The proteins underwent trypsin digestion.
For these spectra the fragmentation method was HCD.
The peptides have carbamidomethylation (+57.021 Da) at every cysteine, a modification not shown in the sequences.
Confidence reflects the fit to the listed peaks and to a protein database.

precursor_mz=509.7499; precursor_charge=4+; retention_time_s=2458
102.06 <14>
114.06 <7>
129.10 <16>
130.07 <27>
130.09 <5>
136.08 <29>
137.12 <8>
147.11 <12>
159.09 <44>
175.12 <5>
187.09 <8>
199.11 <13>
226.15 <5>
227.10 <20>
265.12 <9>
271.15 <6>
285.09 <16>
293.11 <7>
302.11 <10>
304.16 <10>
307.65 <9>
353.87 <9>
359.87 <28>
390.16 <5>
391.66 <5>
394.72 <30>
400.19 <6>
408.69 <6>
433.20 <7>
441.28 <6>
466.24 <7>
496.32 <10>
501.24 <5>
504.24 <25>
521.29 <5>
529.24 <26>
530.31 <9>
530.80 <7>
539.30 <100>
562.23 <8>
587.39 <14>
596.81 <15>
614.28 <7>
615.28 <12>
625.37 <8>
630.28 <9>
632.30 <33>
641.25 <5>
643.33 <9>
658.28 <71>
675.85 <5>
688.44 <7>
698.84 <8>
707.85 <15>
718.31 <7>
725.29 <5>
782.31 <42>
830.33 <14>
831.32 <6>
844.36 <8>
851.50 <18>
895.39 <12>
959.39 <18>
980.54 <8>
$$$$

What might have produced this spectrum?
#1 NREEEWDPEYTPKSKK (0.99)

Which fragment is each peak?
539.30 -> y9++, 658.28 -> b5, 159.09 -> Imm-W, 136.08 -> Imm-Y, 359.87 -> y9+++, 529.24 -> b4, 227.10 -> int PE, 851.50 -> y7, 959.39 -> b7, 129.10 -> y1-H2O, 596.81 -> y10++, 587.39 -> y5, 102.06 -> Imm-E, 199.11 -> int TP, 147.11 -> y1, 302.11 -> int WD, 265.12 -> b4++, 630.28 -> a5, 844.36 -> b6, 980.54 -> y8, 688.44 -> y6, 293.11 -> int EY, 400.19 -> b3, 271.15 -> b2, 441.28 -> int PKSK, 226.15 -> int PK, 501.24 -> a4, 130.09 -> y1-NH3, 390.16 -> int PEY, 641.25 -> b5-NH3

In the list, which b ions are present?
b2, b3, b4, b5, b6 and b7.

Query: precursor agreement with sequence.
The calculated m/z comes out at 509.7484, for an error of +2.8 ppm.